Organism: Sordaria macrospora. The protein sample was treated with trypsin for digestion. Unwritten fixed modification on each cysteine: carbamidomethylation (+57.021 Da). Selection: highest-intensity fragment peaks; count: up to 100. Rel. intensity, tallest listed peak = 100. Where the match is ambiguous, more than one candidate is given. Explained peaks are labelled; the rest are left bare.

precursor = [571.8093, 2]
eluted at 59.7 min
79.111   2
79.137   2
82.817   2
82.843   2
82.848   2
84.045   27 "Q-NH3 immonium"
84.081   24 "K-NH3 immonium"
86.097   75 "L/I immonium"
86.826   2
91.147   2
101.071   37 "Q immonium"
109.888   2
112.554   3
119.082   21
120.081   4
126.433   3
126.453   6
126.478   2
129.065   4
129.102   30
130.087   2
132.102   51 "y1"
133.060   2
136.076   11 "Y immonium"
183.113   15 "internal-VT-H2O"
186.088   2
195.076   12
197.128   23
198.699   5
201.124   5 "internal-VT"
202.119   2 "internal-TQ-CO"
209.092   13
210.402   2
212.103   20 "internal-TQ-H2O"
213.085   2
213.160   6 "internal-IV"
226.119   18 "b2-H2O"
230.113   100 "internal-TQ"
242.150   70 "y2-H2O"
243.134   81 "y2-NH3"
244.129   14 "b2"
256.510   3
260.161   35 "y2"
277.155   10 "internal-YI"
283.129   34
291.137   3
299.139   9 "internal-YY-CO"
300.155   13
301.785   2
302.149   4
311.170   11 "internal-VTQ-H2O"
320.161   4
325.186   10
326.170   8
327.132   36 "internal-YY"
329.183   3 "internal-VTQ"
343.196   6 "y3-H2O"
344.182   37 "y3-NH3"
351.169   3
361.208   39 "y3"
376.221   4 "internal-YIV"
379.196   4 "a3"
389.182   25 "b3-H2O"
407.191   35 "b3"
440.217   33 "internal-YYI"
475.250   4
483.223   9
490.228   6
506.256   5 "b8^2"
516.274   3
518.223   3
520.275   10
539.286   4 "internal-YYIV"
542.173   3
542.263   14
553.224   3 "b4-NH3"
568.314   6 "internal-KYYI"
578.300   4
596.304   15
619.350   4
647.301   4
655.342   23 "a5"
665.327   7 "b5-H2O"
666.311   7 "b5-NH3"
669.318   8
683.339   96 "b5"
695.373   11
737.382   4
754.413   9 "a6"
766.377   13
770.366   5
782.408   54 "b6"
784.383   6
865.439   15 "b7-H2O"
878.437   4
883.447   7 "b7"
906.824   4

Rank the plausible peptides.
#1 DKYYIVTQL: 0.99

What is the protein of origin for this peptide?
calcium/calmodulin-dependent protein kinase (SMACR_04619, A0A8S9A796), residues 90 to 98.